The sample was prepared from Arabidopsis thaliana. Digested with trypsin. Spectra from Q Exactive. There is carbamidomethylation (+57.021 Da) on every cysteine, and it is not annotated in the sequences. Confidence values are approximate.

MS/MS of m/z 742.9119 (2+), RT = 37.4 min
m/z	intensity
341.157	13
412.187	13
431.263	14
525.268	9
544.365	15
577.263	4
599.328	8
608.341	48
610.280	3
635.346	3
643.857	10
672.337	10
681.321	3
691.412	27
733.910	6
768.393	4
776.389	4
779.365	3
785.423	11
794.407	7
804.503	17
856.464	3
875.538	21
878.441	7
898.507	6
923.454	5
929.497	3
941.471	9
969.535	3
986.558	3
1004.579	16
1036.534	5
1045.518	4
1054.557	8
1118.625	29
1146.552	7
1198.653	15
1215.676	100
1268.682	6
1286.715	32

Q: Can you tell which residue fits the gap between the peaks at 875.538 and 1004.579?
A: Difference 129.041, in line with glutamate (E) (residue mass 129.043).

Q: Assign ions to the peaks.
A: [(431.263, "y4"), (691.412, "y6"), (804.503, "y7"), (875.538, "y8"), (1004.579, "y9"), (1118.625, "y10"), (1215.676, "y11"), (608.341, "y11^2"), (1286.715, "y12"), (643.857, "y12^2"), (610.280, "b6"), (681.321, "b7"), (794.407, "b8"), (941.471, "b9"), (1054.557, "b10"), (986.558, "y9-18"), (1198.653, "y11-17"), (635.346, "y12-17^2"), (776.389, "b8-18"), (923.454, "b9-18"), (733.910, "parent-18^2"), (412.187, "internal APNE"), (525.268, "internal PNEAL"), (672.337, "internal PNEALF")]

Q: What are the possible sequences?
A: TPAPNEALFLLNGK
ID confidence: 99%

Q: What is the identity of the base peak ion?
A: m/z 1215.676 is labelled y11, which refers to the last 11 residues (PNEALFLLNGK), charge 1+.

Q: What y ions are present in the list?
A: y4, y6, y7, y8, y9, y10, y11 and y12.

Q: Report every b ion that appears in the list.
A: b6, b7, b8, b9 and b10.